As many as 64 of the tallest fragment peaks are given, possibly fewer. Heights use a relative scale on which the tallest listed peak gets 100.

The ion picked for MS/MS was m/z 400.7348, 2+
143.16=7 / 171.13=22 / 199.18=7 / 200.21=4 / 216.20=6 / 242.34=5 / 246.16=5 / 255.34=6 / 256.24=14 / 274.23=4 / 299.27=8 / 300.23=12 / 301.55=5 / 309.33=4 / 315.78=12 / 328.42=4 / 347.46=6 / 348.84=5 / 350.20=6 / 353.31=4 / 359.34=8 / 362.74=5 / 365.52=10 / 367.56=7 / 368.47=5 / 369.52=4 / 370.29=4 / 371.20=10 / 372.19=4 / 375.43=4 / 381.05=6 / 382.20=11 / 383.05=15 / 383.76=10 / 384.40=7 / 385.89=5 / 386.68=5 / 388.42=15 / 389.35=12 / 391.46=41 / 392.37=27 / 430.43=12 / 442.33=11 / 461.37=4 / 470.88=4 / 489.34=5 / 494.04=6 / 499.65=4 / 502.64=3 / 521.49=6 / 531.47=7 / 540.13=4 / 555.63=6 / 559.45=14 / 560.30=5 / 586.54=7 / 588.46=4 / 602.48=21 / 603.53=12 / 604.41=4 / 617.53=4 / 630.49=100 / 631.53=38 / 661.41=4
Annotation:
246.16: y_2 +AR
359.34: y_3 +I
430.43: y_4 +A
559.45: y_5 +E
630.49: y_6 +A
315.78: y_6 2+
365.52: y_7 2+ +V
171.13: b_2 +AV
371.20: b_4 +AE
442.33: b_5 +A
353.31: b_4-H2O
143.16: a_2
391.46: parent-H2O 2+
560.30: y_5 isotope
631.53: y_6 isotope
Best candidate: AVAEAIAR [0.98]
Elemental formula: C34H61N11O11
Error: -0.2 ppm
Bond coverage: 6 of 7
Observed mass: 799.455 Da
Residues whose order the peaks leave open: A7-R8

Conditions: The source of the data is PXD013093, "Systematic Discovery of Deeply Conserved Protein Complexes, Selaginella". Sample: Selaginella moellendorffii. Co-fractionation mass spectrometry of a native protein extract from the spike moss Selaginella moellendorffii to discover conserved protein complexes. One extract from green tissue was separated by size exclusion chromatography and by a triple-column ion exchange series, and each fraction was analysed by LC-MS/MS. The sample: run type: fraction series; material: green tissue; extract: native protein extract, size exclusion chromatography; fraction: SEC fraction 33. enzyme=trypsin. Measurements were performed with Orbitrap Fusion Lumos as the instrument. Fragment masses are of low resolution, good to about 0.5 m/z.